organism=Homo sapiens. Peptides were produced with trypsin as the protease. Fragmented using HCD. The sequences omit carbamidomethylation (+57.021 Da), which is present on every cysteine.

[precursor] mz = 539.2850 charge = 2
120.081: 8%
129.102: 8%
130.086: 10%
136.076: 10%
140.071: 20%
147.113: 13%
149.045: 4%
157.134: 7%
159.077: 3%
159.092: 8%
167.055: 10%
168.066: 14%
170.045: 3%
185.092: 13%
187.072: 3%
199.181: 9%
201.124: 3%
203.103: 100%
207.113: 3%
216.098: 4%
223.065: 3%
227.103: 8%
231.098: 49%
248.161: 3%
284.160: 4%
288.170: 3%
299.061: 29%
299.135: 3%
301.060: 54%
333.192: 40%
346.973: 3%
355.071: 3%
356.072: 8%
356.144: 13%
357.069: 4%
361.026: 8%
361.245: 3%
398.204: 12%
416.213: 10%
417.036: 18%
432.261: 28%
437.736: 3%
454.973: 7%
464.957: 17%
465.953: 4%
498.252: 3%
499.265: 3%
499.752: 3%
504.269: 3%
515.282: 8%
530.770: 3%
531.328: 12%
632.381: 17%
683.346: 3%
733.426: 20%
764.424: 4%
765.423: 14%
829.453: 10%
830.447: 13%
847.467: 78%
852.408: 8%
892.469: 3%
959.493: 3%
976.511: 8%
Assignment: TENTTVVWK [confident, 99%]
Mods: none; Molecular formula: C48H76N12O16; Calculated mass: 1076.5502 Da; Precursor mass error: +4.8 ppm; Bonds covered: 8 of 8; From protein: Protein fuzzy homolog (FUZ, Q9BT04); Position in protein: 65-73; Protein's organism: Homo sapiens; Observed mass: 1076.555 Da; Stretches of unproven order: none
Ion assignments:
120.081: 8% none
129.102: 8% y1-H2O+
130.086: 10% y1-NH3+
136.076: 10% none
140.071: 20% none
147.113: 13% y1+
149.045: 4% none
157.134: 7% none
159.077: 3% none
159.092: 8% immonium W
167.055: 10% none
168.066: 14% none
170.045: 3% none
185.092: 13% none
187.072: 3% none
199.181: 9% none
201.124: 3% TV internal
203.103: 100% a2+
207.113: 3% none
216.098: 4% NT internal
223.065: 3% none
227.103: 8% none
231.098: 49% b2+
248.161: 3% none
284.160: 4% none
288.170: 3% none
299.061: 29% none
299.135: 3% none
301.060: 54% none
333.192: 40% y2+
346.973: 3% none
355.071: 3% none
356.072: 8% none
356.144: 13% none
357.069: 4% none
361.026: 8% none
361.245: 3% none
398.204: 12% none
416.213: 10% NTTV internal
417.036: 18% none
432.261: 28% y3+
437.736: 3% none
454.973: 7% none
464.957: 17% none
465.953: 4% none
498.252: 3% none
499.265: 3% none
499.752: 3% none
504.269: 3% none
515.282: 8% none
530.770: 3% p-NH3++
531.328: 12% y4+
632.381: 17% y5+
683.346: 3% none
733.426: 20% y6+
764.424: 4% none
765.423: 14% none
829.453: 10% y7-H2O+
830.447: 13% y7-NH3+
847.467: 78% y7+
852.408: 8% none
892.469: 3% none
959.493: 3% y8-NH3+
976.511: 8% y8+